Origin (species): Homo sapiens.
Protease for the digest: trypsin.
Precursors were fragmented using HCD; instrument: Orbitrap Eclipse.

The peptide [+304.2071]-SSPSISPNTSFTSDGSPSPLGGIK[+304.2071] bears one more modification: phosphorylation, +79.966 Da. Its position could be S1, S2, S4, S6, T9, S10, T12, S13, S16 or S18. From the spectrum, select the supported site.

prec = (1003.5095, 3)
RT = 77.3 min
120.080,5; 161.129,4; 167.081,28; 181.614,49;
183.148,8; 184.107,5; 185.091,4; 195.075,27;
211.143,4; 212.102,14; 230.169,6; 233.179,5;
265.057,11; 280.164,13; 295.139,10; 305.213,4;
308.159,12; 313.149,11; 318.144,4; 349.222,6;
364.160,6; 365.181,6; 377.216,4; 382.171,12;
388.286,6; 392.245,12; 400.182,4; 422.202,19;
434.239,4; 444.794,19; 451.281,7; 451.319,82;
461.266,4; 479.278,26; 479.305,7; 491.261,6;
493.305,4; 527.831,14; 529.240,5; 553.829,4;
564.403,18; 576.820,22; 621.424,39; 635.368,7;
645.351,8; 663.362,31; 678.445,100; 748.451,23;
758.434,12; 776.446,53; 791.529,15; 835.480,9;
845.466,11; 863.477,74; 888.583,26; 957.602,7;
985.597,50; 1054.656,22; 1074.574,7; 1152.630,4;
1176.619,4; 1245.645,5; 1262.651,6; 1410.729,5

Assigned site S18: [+304.2071]-SSPSISPNTSFTSDGSPS[+79.9663]PLGGIK[+304.2071]. y8^2+ at 576.820 and y8 at 1152.630 can be explained by S18 but not by S16. When tested against y8^2+ at 576.820 and y8 at 1152.630, the placement at S18 holds and the placement at S13 does not. What is seen for y8^2+ at 576.820 and y8 at 1152.630 fits S18 and does not fit T12.

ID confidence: confident
Fragment matches: 120.080 immonium F | 167.081 internal-SP-18 | 183.148 internal-PL-28 | 184.107 internal-PN-28 | 185.091 internal-SP | 211.143 internal-PL | 212.102 internal-PN | 265.057 internal-PS[+79.9663] | 295.139 internal-PNT-18 | 305.213 tag ion | 313.149 internal-PNT | 392.245 b1 | 400.182 internal-SPNT | 444.794 y6^2+ | 451.281 a2 | 451.319 y1 | 461.266 b2-18 | 479.278 b2 | 479.305 y7-98^2+ | 527.831 y8-98^2+ | 564.403 y2 | 576.820 y8^2+ | 621.424 y3 | 635.368 a4 | 645.351 b4-18 | 663.362 b4 | 678.445 y4 | 748.451 a5 | 758.434 b5-18 | 776.446 b5 | 791.529 y5 | 835.480 a6 | 845.466 b6-18 | 863.477 b6 | 888.583 y6 | 957.602 y7-98 | 1054.656 y8-98 | 1074.574 b8 | 1152.630 y8 | 1262.651 b10